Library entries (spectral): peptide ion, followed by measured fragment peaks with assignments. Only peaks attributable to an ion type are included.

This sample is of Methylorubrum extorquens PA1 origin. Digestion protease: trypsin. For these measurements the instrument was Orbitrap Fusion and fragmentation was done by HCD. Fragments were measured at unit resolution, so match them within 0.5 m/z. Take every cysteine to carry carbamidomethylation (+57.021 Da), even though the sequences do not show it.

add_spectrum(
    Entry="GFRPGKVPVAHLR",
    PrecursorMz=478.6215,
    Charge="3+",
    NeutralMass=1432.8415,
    moz=[175.09,288.17,346.80,361.19,371.81,396.44,420.53,425.37,496.35,497.45,515.43,595.53,596.55,643.48,644.52,692.55,693.71,742.62,743.65],
    int=[13,4,100,14,42,6,11,17,62,12,10,31,4,51,13,76,30,23,13],
    ann=["y(1)","y(2)","y(6)++","b(3)","b(7)++","y(7)++","b(8)++","y(3)","y(4)","y(4) M+1","b(5)","y(5)","y(5) M+1","b(6)","b(6) M+1","y(6)","y(6) M+1","b(7)","b(7) M+1"]
)
Confidence: confident

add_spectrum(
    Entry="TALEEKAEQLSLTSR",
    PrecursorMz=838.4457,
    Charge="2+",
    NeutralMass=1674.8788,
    moz=[173.15,363.23,415.32,563.55,752.54,804.63,829.63,933.68,1004.71,1005.70,1261.91],
    int=[17,18,17,54,36,57,20,35,100,23,24],
    ann=["b(2)","y(3)","b(4)","y(5)","y(13)++","y(7)","prec-H2O++","y(8)","y(9)","y(9) M+1","y(11)"]
)
Confidence: confident

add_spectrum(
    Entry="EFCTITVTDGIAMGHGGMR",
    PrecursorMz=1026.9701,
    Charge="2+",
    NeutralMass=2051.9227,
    moz=[249.13,419.24,520.19,538.19,551.41,614.55,633.46,651.45,734.38,745.47,798.38,816.55,817.65,929.51,962.77,986.57,1017.92,1101.61,1202.61,1301.81,1403.04,1404.12],
    int=[32,79,36,30,27,27,59,18,30,17,20,75,23,19,20,67,94,31,100,52,81,23],
    ann=["a(2)","b(3)-H2O","b(4)-H2O","b(4)","y(11)++","y(6)","b(5)-H2O","b(5)","b(6)-H2O","y(7)","y(8)-H2O","y(8)","y(8) M+1","y(9)","y(18)++","y(10)","prec-H2O++","y(11)","y(12)","y(13)","y(14)","y(14) M+1"]
)
Confidence: confident